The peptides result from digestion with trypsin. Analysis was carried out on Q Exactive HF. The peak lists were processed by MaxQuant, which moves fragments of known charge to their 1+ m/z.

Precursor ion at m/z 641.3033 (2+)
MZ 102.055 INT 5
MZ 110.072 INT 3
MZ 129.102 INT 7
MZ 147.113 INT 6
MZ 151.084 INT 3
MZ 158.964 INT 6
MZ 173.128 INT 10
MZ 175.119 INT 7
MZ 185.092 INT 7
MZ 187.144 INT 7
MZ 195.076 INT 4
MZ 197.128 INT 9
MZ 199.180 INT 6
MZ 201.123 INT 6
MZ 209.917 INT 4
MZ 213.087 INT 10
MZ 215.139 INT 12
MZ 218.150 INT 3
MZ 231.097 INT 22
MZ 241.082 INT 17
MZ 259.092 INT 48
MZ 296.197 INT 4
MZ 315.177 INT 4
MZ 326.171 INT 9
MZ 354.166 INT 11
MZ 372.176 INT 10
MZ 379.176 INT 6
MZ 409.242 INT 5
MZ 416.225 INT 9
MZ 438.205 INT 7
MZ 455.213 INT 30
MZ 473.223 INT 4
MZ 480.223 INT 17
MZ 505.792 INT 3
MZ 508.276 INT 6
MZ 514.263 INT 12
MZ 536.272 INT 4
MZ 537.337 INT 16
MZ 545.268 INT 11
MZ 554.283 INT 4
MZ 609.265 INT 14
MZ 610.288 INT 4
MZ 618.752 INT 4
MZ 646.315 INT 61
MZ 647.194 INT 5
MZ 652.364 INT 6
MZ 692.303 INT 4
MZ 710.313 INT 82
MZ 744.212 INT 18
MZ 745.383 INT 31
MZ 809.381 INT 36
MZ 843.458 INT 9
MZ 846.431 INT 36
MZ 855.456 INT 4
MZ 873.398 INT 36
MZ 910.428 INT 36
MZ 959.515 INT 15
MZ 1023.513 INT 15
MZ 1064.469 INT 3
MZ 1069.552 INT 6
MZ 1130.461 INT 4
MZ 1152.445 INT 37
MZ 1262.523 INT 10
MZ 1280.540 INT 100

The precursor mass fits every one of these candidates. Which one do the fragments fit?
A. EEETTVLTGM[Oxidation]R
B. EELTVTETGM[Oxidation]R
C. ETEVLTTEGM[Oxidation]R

B; EELTVTETGM[Oxidation]R.

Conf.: 99%
Assignments:
* 102.055 = a1
* 175.119 = y1
* 231.097 = a2
* 241.082 = b2-H2O
* 259.092 = b2
* 315.177 = y3-CH4SO
* 354.166 = b3-H2O
* 372.176 = b3
* 379.176 = y3
* 416.225 = y4-CH4SO
* 455.213 = b4-H2O
* 473.223 = b4
* 480.223 = y4
* 545.268 = y5-CH4SO
* 554.283 = b5-H2O
* 609.265 = y5
* 646.315 = y6-CH4SO
* 692.303 = y6-H2O
* 710.313 = y6
* 745.383 = y7-CH4SO
* 809.381 = y7
* 846.431 = y8-CH4SO
* 910.428 = y8
* 959.515 = y9-CH4SO
* 1023.513 = y9